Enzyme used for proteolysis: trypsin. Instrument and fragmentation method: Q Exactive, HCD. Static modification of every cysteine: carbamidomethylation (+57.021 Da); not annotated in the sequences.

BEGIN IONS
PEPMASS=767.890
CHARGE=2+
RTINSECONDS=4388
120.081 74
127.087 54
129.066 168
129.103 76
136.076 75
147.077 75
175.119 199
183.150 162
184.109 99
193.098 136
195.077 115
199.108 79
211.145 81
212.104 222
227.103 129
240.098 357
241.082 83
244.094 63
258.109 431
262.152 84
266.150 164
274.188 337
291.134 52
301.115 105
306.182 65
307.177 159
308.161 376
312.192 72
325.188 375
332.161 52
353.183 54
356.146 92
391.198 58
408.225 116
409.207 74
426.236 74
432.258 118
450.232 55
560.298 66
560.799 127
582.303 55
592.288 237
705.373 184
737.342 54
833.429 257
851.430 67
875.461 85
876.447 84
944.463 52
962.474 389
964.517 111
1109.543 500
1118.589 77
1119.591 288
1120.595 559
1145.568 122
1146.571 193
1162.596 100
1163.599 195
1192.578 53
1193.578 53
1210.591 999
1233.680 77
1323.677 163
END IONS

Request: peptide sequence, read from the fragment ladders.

Precursor (2+) at m/z 767.890: neutral mass 1533.765 Da.

y series from the C-terminal end, starting value H2O + H+ (19.018):
y1 175.119: +156.101 = R
y2 262.152: +87.033 = S
y4 432.258: +170.106 = a gap consistent with A + V, or G + L/I
y5 592.288: +160.030 = C(+57.02)
y6 705.373: +113.085 = L/I
y7 833.429: +128.056 = Q
y8 962.474: +129.045 = E
y9 1109.543: +147.069 = F
y10 1210.591: +101.048 = T
y11 1323.677: +113.086 = L/I
Final y -> MH+: 211.10 = a gap consistent with N + P

Beginning at a proton (1.007), read the b ions from the N-terminus:
b2 212.104: +211.097 = a gap consistent with N + P
b3 325.188: +113.084 = L/I
b4 426.236: +101.048 = T

Partial sequence: [211.097]LTFEQLC[170.106]SR. I and L are not distinguished.

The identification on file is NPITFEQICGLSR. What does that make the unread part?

211.097: NP, 211.096 by calculation
170.106: GL, 170.106 by calculation
The peptide's calculated mass is 1533.761 Da.

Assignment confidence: confident, 99%
Assigned peaks: 1210.591 = y10; 1109.543 = y9; 258.109 = internal-EQ; 962.474 = y8; 308.161 = b3-NH3; 325.188 = b3; 240.098 = internal-EQ-H2O; 833.429 = y7; 592.288 = y5; 212.104 = b2; 175.119 = y1; 705.373 = y6; 1323.677 = y11; 183.150 = internal-PI-CO; 307.177 = b3-H2O; 432.258 = y4; 408.225 = b4-H2O; 195.077 = b2-NH3; 184.109 = a2; 262.152 = y2; 211.145 = internal-PI; 409.207 = b4-NH3; 426.236 = b4; 120.081 = F immonium; 312.192 = internal-PIT; 1193.578 = y10-H2O isotope; 1192.578 = y10-H2O; 944.463 = y8-H2O